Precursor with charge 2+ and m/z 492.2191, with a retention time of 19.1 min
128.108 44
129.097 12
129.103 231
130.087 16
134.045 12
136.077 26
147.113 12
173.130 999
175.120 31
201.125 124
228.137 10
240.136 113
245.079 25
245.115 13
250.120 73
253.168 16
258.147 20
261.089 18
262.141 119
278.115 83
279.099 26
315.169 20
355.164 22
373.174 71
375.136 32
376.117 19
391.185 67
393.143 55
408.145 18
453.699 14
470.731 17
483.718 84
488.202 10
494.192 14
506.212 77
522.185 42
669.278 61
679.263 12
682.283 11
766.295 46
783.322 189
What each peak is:
y1: 134.045
y2: 262.141
y3: 391.185
y4: 506.212
y5: 669.278
y6: 783.322
b2: 201.125
b3: 315.169
y2-NH3: 245.115
y3-H2O: 373.174
y4-H2O: 488.202
y6-NH3: 766.295
a2: 173.130
int. IN: 228.137
int. EK-H2O: 240.136
int. DE: 245.079
int. NY-CO: 250.120
int. EK: 258.147
int. NY: 278.115
int. YD: 279.099
int. NYD: 393.143
int. YDE: 408.145
int. NYDE: 522.185
Y immonium: 136.077
Putative peptide: SINYDEKD
Posterior probability: 99%
Lower-ranked matches: none close
Mods: none
Precursor mass error: -0.7 ppm
Explained intensity: 79%
Order not fixed by the main ion series: S1-I2

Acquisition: Digestion protease: trypsin. Fragment spectra were generated by HCD and measured on Orbitrap Exploris 480.